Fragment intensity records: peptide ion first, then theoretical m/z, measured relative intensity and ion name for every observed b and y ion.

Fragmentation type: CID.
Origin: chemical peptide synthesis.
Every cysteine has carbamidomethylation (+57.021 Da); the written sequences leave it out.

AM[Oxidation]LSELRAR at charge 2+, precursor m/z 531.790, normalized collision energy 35
644.384 <999> <y(5)>; 515.341 <628> <y(4)>; 175.119 <488> <y(1)>; 888.461 <474> <b(8)>; 496.271 <467> <y(8)++>;
422.754 <274> <y(7)++>; 661.323 <197> <b(6)>; 731.416 <147> <y(6)>; 844.500 <144> <y(7)>; 246.156 <135> <y(2)>;
322.696 <130> <y(5)++>; 817.424 <129> <b(7)>; 219.080 <127> <b(2)>; 258.174 <127> <y(4)++>; 366.212 <122> <y(6)++>;
332.164 <116> <b(3)>; 402.257 <97> <y(3)>; 419.196 <95> <b(4)>; 409.215 <83> <b(7)++>; 548.238 <44> <b(5)>

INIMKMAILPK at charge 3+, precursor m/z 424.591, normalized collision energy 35
522.819 <999> <y(9)++>; 579.841 <490> <y(10)++>; 466.277 <181> <y(8)++>; 228.134 <165> <b(2)>; 470.334 <91> <y(4)>;
357.250 <89> <y(3)>; 541.371 <68> <y(5)>; 400.757 <49> <y(7)++>; 244.166 <45> <y(2)>; 341.218 <36> <b(3)>;
672.411 <36> <y(6)>; 336.709 <34> <y(6)++>; 401.719 <27> <b(7)++>; 235.670 <19> <y(4)++>; 472.259 <19> <b(4)>;
802.431 <17> <b(7)>; 600.354 <13> <b(5)>; 915.515 <12> <b(8)>; 366.201 <12> <b(6)++>; 800.506 <11> <y(7)>;
271.189 <10> <y(5)++>; 563.330 <10> <b(10)++>; 514.803 <9> <b(9)++>; 147.113 <9> <y(1)>; 458.261 <7> <b(8)++>;
300.681 <7> <b(5)++>; 179.128 <6> <y(3)++>; 731.394 <5> <b(6)>; 931.547 <3> <y(8)>; 1028.599 <2> <b(9)>

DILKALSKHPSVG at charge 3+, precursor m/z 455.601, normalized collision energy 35
568.843 <999> <y(11)++>; 595.848 <697> <b(11)++>; 359.193 <401> <y(4)>; 503.806 <354> <b(9)++>; 645.382 <244> <b(12)++>;
229.118 <217> <b(2)>; 512.301 <192> <y(10)++>; 356.193 <132> <y(7)++>; 175.108 <131> <y(2)>; 342.202 <126> <b(3)>;
711.378 <67> <y(7)>; 895.500 <63> <y(9)>; 552.332 <61> <b(10)++>; 654.419 <59> <b(6)>; 541.334 <55> <b(5)>;
262.140 <47> <y(3)>; 624.346 <37> <y(6)>; 412.735 <37> <y(8)++>; 869.545 <36> <b(8)>; 448.253 <30> <y(9)++>;
625.385 <30> <y(12)++>; 435.276 <27> <b(8)++>; 371.229 <17> <b(7)++>; 824.462 <16> <y(8)>; 741.451 <15> <b(7)>;
312.677 <13> <y(6)++>; 470.297 <12> <b(4)>; 271.171 <4> <b(5)++>; 1006.604 <3> <b(9)>; 1023.595 <1> <y(10)>

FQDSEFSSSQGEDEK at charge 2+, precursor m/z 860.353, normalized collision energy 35
966.401 <999> <y(9)>; 1444.550 <967> <b(13)>; 1444.571 <967> <y(13)>; 1113.469 <920> <y(10)>; 879.369 <519> <y(8)>;
577.246 <377> <y(5)>; 1329.523 <367> <b(12)>; 1329.544 <367> <y(12)>; 792.337 <349> <y(7)>; 391.161 <273> <b(3)>;
391.182 <273> <y(3)>; 1242.512 <230> <y(11)>; 276.134 <178> <b(2)>; 276.155 <178> <y(2)>; 1143.459 <144> <b(10)>;
754.304 <139> <b(6)>; 607.236 <121> <b(5)>; 841.336 <110> <b(7)>; 705.305 <104> <y(6)>; 1573.593 <97> <b(14)>;
478.193 <62> <b(4)>; 928.368 <44> <b(8)>; 786.818 <44> <y(14)++>; 1015.400 <39> <b(9)>; 520.225 <33> <y(4)>;
621.760 <28> <y(11)++>; 1200.480 <25> <b(11)>; 440.188 <14> <y(8)++>; 557.238 <9> <y(10)++>; 1572.630 <6> <y(14)>

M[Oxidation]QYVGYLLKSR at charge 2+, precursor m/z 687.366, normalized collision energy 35
836.499 <999> <y(7)>; 935.567 <598> <y(8)>; 1098.631 <459> <y(9)>; 439.165 <386> <b(3)>; 616.414 <198> <y(5)>;
503.330 <190> <y(4)>; 276.101 <167> <b(2)>; 600.310 <164> <b(10)++>; 549.819 <162> <y(9)++>; 779.477 <146> <y(6)>;
390.242 <134> <y(6)++>; 390.246 <134> <y(3)>; 538.233 <112> <b(4)>; 262.151 <103> <y(2)>; 984.486 <65> <b(8)>;
871.402 <61> <b(7)>; 613.848 <46> <y(10)++>; 1199.613 <42> <b(10)>; 595.254 <41> <b(5)>; 758.318 <40> <b(6)>;
1226.689 <32> <y(10)>; 468.287 <26> <y(8)++>; 1112.581 <22> <b(9)>; 556.794 <19> <b(9)++>; 418.753 <7> <y(7)++>

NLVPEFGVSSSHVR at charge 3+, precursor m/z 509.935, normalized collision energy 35
601.302 <999> <y(11)++>; 650.836 <655> <y(12)++>; 327.203 <225> <b(3)>; 228.134 <106> <b(2)>; 498.278 <44> <y(4)>;
677.344 <32> <b(13)++>; 424.255 <30> <b(4)>; 707.378 <26> <y(13)++>; 672.342 <14> <y(6)>; 488.254 <13> <y(9)++>;
585.310 <12> <y(5)>; 411.246 <10> <y(3)>; 700.366 <8> <b(6)>; 414.720 <6> <y(8)++>; 175.119 <6> <y(1)>;
553.298 <5> <b(5)>; 249.643 <5> <y(4)++>; 627.809 <3> <b(12)++>; 293.159 <3> <y(5)++>; 757.388 <3> <b(7)>;
274.187 <3> <y(2)>; 386.209 <2> <y(7)++>; 828.432 <2> <y(8)>; 975.501 <2> <y(9)>; 771.411 <1> <y(7)>;
856.456 <1> <b(8)>; 943.488 <1> <b(9)>; 206.127 <1> <y(3)++>; 1030.520 <1> <b(10)>

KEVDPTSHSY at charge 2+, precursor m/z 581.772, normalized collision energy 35
691.305 <999> <y(6)>; 472.240 <841> <b(4)>; 491.235 <497> <b(9)++>; 1034.443 <316> <y(9)>; 905.400 <257> <y(8)>;
894.432 <233> <b(8)>; 447.719 <190> <b(8)++>; 806.332 <178> <y(7)>; 757.373 <133> <b(7)>; 269.113 <95> <y(2)>;
357.213 <88> <b(3)>; 406.172 <68> <y(3)>; 258.145 <39> <b(2)>; 493.204 <39> <y(4)>; 670.341 <35> <b(6)>;
182.081 <18> <y(1)>; 569.293 <13> <b(5)>; 346.156 <9> <y(6)++>; 594.252 <6> <y(5)>; 981.464 <5> <b(9)>;
403.669 <4> <y(7)++>; 285.150 <3> <b(5)++>; 517.725 <2> <y(9)++>; 453.204 <2> <y(8)++>; 379.190 <1> <b(7)++>

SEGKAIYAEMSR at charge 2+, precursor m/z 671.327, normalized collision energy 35
940.456 <999> <y(8)>; 756.334 <941> <y(6)>; 563.290 <850> <y(10)++>; 869.419 <736> <y(7)>; 586.320 <369> <b(6)>;
593.271 <267> <y(5)>; 473.235 <249> <b(5)>; 534.779 <126> <y(9)++>; 402.198 <115> <b(4)>; 522.234 <104> <y(4)>;
749.383 <97> <b(7)>; 393.191 <96> <y(3)>; 1125.572 <87> <y(10)>; 584.271 <74> <b(11)++>; 949.463 <59> <b(9)>;
627.811 <59> <y(11)++>; 820.420 <42> <b(8)>; 217.082 <35> <b(2)>; 1167.535 <27> <b(11)>; 1068.551 <23> <y(9)>;
1080.503 <22> <b(10)>; 540.755 <21> <b(10)++>; 274.103 <20> <b(3)>; 262.151 <20> <y(2)>; 470.731 <7> <y(8)++>;
435.213 <6> <y(7)++>; 375.195 <5> <b(7)++>; 475.235 <5> <b(9)++>; 293.663 <2> <b(6)++>; 1254.615 <1> <y(11)>

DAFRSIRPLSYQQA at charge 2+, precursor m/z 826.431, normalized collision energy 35
768.918 <999> <y(13)++>; 781.907 <176> <b(13)++>; 733.399 <125> <y(12)++>; 806.404 <115> <y(7)>; 1162.621 <87> <y(10)>;
717.878 <62> <b(12)++>; 846.458 <46> <b(7)>; 659.865 <34> <y(11)++>; 962.505 <32> <y(8)>; 1075.589 <31> <y(9)>;
490.241 <29> <b(4)>; 690.357 <29> <b(6)>; 709.352 <19> <y(6)>; 653.849 <18> <b(11)++>; 572.317 <16> <b(10)++>;
577.273 <14> <b(5)>; 596.267 <13> <y(5)>; 1465.791 <13> <y(12)>; 1434.749 <9> <b(12)>; 528.801 <9> <b(9)++>;
509.235 <8> <y(4)>; 538.298 <6> <y(9)++>; 346.172 <6> <y(3)>; 472.259 <5> <b(8)++>; 1056.595 <5> <b(9)>;
334.140 <4> <b(3)>; 1318.723 <3> <y(11)>; 1143.627 <3> <b(10)>; 423.733 <3> <b(7)++>; 943.511 <3> <b(8)>;
1306.690 <2> <b(11)>

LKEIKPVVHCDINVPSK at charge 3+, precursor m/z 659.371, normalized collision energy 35
867.964 <999> <y(15)++>; 803.443 <420> <y(14)++>; 823.458 <407> <b(14)++>; 682.853 <276> <y(12)++>; 746.901 <264> <y(13)++>;
932.451 <246> <y(8)>; 331.198 <214> <y(3)>; 522.832 <153> <b(9)++>; 773.924 <135> <b(13)++>; 535.258 <127> <y(9)++>;
371.229 <121> <b(3)>; 242.186 <112> <b(2)>; 602.847 <110> <b(10)++>; 772.420 <107> <y(7)>; 484.313 <107> <b(4)>;
584.793 <90> <y(10)++>; 612.408 <87> <b(5)>; 907.598 <84> <b(8)>; 544.309 <83> <y(5)>; 808.529 <69> <b(7)>;
915.501 <68> <b(16)++>; 634.327 <55> <y(11)++>; 871.985 <55> <b(15)++>; 1069.510 <50> <y(9)>; 716.903 <43> <b(12)++>;
430.266 <42> <y(4)>; 1364.699 <41> <y(12)>; 355.234 <39> <b(6)++>; 454.302 <23> <b(8)++>; 329.200 <19> <y(6)++>;
234.145 <19> <y(2)>; 1044.656 <13> <b(9)>; 709.461 <10> <b(6)>; 1168.578 <9> <y(10)>; 186.118 <2> <b(3)++>;
657.393 <2> <y(6)>; 272.658 <1> <y(5)++>

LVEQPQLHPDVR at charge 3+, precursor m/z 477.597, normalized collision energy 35
609.815 <999> <y(10)++>; 213.160 <127> <b(2)>; 274.187 <119> <y(2)>; 579.301 <107> <b(10)++>; 659.349 <87> <y(11)++>;
545.294 <61> <y(9)++>; 470.261 <33> <b(4)>; 945.515 <29> <b(8)>; 342.202 <27> <b(3)>; 486.267 <25> <y(4)>;
481.264 <17> <y(8)++>; 623.326 <16> <y(5)>; 312.167 <12> <y(5)++>; 368.709 <10> <y(6)++>; 736.410 <10> <y(6)>;
695.372 <7> <b(6)>; 175.119 <7> <y(1)>; 961.521 <7> <y(8)>; 389.214 <6> <y(3)>; 808.456 <6> <b(7)>;
243.637 <2> <y(4)++>; 864.469 <1> <y(7)>; 1042.568 <1> <b(9)>; 195.111 <1> <y(3)++>

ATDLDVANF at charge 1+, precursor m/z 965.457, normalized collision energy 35
686.336 <999> <b(7)>; 615.298 <960> <b(6)>; 800.378 <869> <b(8)>; 516.230 <155> <b(5)>; 450.235 <86> <y(4)>;
565.262 <73> <y(5)>; 678.346 <42> <y(6)>; 401.203 <40> <b(4)>; 793.373 <40> <y(7)>; 351.166 <21> <y(3)>;
288.119 <20> <b(3)>; 894.420 <17> <y(8)>; 280.129 <6> <y(2)>